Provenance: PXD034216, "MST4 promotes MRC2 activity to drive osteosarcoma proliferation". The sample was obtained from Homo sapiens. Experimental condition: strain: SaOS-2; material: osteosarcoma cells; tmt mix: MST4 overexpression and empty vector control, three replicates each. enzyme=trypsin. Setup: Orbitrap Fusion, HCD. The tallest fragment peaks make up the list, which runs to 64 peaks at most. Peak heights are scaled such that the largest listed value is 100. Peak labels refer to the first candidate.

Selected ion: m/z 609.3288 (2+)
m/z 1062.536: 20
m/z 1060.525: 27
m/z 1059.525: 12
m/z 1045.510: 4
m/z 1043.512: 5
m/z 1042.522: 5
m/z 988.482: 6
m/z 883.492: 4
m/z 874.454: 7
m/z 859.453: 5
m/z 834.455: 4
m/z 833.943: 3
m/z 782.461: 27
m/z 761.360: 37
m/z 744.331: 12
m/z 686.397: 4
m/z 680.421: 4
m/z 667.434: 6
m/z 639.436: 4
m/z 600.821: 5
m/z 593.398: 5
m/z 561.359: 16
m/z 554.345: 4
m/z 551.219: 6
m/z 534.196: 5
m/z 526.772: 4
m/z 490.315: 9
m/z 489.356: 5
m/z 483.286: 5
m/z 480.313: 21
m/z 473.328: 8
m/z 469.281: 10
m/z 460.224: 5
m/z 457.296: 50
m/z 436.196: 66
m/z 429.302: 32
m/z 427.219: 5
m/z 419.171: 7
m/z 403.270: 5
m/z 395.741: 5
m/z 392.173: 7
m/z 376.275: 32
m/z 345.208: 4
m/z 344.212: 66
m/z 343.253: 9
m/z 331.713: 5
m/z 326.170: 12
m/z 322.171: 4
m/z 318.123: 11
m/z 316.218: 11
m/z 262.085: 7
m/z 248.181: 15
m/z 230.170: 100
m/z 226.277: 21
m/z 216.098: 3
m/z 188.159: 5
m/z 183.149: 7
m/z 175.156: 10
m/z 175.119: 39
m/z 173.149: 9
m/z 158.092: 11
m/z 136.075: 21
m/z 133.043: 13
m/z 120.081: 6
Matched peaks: 133.043 C(cam) immonium | 158.092 y1-17 | 175.119 y1 | 230.170 whole tag | 262.085 int. TC[Carbamidomethyl] | 316.218 a1 | 318.123 y2-17 | 326.170 int. PID | 344.212 b1 | 419.171 y3-17 | 427.219 int. PIDT | 429.302 a2 | 436.196 y3 | 457.296 b2 | 534.196 y4-17 | 551.219 y4 | 554.345 b3 | 600.821 prec-17(2+) | 639.436 a4 | 667.434 b4 | 744.331 y6-17 | 761.360 y6 | 782.461 b5
Candidates:
* [TMT6plex]-NIPIDTC[Carbamidomethyl]R	high, 99%
Molecular formula: C48[13C]4H89N14[15N]O16S
Precursor mass error: -0.5 ppm
Share of listed intensity explained: 59%
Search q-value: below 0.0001
Protein: E3 ubiquitin-protein ligase RNF34 (RNF34, Q969K3)
Residues whose order the peaks leave open: T6-C7